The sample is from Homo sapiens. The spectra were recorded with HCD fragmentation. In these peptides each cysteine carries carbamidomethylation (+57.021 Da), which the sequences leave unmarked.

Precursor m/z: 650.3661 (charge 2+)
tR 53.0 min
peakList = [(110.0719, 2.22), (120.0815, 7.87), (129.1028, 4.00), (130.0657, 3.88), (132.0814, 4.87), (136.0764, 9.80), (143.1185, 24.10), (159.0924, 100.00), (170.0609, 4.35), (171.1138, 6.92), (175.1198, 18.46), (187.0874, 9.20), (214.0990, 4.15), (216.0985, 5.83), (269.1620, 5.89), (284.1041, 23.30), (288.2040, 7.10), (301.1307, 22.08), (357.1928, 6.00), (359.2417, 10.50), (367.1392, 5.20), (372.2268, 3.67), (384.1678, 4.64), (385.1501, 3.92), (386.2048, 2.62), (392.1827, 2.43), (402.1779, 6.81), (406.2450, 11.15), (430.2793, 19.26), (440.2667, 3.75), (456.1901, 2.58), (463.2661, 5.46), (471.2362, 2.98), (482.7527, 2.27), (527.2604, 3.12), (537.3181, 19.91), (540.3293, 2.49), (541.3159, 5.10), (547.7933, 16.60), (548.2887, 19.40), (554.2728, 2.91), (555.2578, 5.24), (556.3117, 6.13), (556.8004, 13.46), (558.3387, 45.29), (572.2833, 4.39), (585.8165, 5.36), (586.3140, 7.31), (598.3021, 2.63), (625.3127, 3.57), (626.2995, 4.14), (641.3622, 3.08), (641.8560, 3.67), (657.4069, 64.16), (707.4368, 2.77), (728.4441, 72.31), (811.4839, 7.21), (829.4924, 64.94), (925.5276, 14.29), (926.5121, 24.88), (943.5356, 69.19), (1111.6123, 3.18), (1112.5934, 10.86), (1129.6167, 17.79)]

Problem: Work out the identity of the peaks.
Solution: 175.1198: y(1) +R, 288.2040: y(2) +I, 359.2417: y(3) +A, 430.2793: y(4) +A, 558.3387: y(5) +Q, 657.4069: y(6) +V, 728.4441: y(7) +A, 829.4924: y(8) +T, 943.5356: y(9) +N, 1129.6167: y(10) +W, 171.1138: b(2) +GI, 357.1928: b(3) +W, 471.2362: b(4) +N, 572.2833: b(5) +T, 541.3159: y(5)-NH3, 811.4839: y(8)-H2O, 406.2450: y(8)-H2O²⁺, 925.5276: y(9)-H2O, 926.5121: y(9)-NH3, 463.2661: y(9)-H2O²⁺, 1111.6123: y(10)-H2O, 1112.5934: y(10)-NH3, 556.3117: y(10)-H2O²⁺, 556.8004: y(10)-NH3²⁺, 554.2728: b(5)-H2O, 555.2578: b(5)-NH3, 625.3127: b(6)-H2O, 626.2995: b(6)-NH3, 143.1185: a(2), 641.3622: precursor-H2O²⁺, 641.8560: precursor-NH3²⁺, 216.0985: int(NT), 301.1307: int(WN), 384.1678: int(WNT-H2O), 386.2048: int(NTAV), 402.1779: int(WNT), 159.0924: immonium W

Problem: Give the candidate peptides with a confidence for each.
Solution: GIWNTAVQAAIR
Confidence in the match: high, 99%
Alternative assignments: none in contention

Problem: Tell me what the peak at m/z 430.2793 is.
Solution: You are looking at y(4) at m/z 430.2793, which corresponds to the last 4 residues (AAIR), charge 1+.